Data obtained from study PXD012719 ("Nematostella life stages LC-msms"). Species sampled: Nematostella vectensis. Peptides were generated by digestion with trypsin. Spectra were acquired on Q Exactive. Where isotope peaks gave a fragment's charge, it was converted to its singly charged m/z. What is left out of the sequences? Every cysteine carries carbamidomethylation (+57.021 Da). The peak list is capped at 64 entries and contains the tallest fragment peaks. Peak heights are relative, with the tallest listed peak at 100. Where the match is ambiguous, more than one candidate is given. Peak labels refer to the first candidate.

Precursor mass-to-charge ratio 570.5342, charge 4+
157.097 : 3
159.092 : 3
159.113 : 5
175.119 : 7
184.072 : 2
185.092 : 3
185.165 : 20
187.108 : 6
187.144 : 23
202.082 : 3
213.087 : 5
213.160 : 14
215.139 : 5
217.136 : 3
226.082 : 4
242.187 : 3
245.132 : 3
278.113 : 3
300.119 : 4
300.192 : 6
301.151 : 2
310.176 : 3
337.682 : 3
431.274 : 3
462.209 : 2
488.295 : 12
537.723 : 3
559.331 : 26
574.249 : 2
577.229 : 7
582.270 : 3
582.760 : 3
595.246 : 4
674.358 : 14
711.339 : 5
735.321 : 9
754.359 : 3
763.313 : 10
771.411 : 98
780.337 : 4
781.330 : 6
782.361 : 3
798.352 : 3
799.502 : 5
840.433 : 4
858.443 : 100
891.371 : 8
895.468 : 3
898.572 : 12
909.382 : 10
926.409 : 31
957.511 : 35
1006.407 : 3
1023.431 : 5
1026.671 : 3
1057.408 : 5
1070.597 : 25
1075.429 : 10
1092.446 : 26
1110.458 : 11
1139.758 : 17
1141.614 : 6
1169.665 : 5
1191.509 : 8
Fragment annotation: int SP-CO (157.097), imm(W) (159.092), int SV-CO (159.113), y1+ (175.119), int NS-H2O (184.072), int SP (185.092), int VI-CO (185.165), int SV (187.108), int NS (202.082), int PD (213.087), int VI (213.160), b2-H2O+ (226.082), int SPD (300.119), int SVI (300.192), int NSV (301.151), y7++ (337.682), y4+ (431.274), b4-H2O+ (462.209), y5+ (488.295), y6+ (559.331), b5+ (595.246), y7+ (674.358), b12++ (711.339), b6-H2O+ (763.313), y8+ (771.411), b6+ (781.330), y9-H2O+ (840.433), y9+ (858.443), b7-H2O+ (891.371), b7+ (909.382), y10+ (957.511), b8-NH3+ (1006.407), b8+ (1023.431), y11+ (1070.597), b9-H2O+ (1092.446), b9+ (1110.458), y12+ (1169.665), b10-H2O+ (1191.509)
Best hit: ENVHDWQNSVIVSPDAGGAKR (99%)
Mods: none
Theoretical neutral mass: 2278.1091 Da
Precursor mass error: -0.6 ppm
Protein: ribose-phosphate diphosphokinase (NEMVEDRAFT_v1g180130, A7RNC7)
Protein positions: 157-177
Neutral mass: 2278.108 Da